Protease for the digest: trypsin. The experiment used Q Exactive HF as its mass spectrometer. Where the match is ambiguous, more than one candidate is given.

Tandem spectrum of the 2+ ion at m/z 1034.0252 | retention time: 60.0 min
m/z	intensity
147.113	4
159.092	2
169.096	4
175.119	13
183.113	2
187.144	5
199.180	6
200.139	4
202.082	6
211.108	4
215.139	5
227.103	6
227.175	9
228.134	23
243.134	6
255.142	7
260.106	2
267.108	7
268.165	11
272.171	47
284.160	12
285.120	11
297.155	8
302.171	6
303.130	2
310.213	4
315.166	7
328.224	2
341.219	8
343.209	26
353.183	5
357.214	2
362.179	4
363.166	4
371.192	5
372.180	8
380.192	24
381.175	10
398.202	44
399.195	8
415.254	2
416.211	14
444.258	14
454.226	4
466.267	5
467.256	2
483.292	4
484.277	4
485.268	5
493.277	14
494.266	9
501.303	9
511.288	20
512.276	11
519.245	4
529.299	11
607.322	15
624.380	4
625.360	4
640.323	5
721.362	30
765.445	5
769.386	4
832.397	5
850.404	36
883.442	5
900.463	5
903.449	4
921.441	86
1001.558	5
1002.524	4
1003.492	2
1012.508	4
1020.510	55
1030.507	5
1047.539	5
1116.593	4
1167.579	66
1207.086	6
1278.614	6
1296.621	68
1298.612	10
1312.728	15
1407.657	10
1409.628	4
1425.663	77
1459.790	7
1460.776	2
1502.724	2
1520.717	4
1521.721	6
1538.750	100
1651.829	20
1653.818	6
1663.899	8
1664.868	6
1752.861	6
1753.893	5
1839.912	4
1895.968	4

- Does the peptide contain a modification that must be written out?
  No, nothing to report.

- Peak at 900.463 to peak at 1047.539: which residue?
  The match is phenylalanine (F): gap 147.076, residue mass 147.068.

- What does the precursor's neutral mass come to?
  Subtract 1.00728 from the m/z and multiply the result by 2: 2066.036 Da.

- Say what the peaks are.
  - int AP, 169.096
- y(1), 175.119
- int TI-CO, 187.144
- int IL-CO, 199.180
- a(2), 200.139
- int NS, 202.082
- b(2)-NH3, 211.108
- int TI, 215.139
- int IL, 227.175
- b(2), 228.134
- int LE, 243.134
- y(2)-NH3, 255.142
- y(2), 272.171
- int STI-H2O, 284.160
- int NST-H2O, 285.120
- b(3)-H2O, 297.155
- int STI, 302.171
- int NST, 303.130
- int TIL-H2O, 310.213
- b(3), 315.166
- int TIL, 328.224
- y(3), 343.209
- b(4)-H2O, 398.202
- int STIL, 415.254
- b(4), 416.211
- y(4), 444.258
- a(5), 501.303
- b(5)-H2O, 511.288
- b(5)-NH3, 512.276
- int LEEF, 519.245
- b(5), 529.299
- y(5), 607.322
- b(6)-NH3, 625.360
- y(6), 721.362
- y(7)-H2O, 832.397
- y(7), 850.404
- b(8)-NH3, 883.442
- b(8), 900.463
- y(8), 921.441
- y(9)-NH3, 1003.492
- y(9), 1020.510
- b(9)-NH3, 1030.507
- b(9), 1047.539
- y(10), 1167.579
- y(11)-H2O, 1278.614
- y(11), 1296.621
- y(12)-H2O, 1407.657
- y(12), 1425.663
- y(13)-NH3, 1521.721
- y(13), 1538.750
- y(14), 1651.829
- y(16), 1839.912

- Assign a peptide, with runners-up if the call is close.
  LNSTILEEFVAENYTAPR, 99%

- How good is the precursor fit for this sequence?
  The m/z calculates to 1034.0233, so the error is +1.8 ppm.

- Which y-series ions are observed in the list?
  y1, y2, y3, y4, y5, y6, y7, y8, y9, y10, y11, y12, y13, y14 and y16.

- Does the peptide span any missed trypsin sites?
  Count: 0.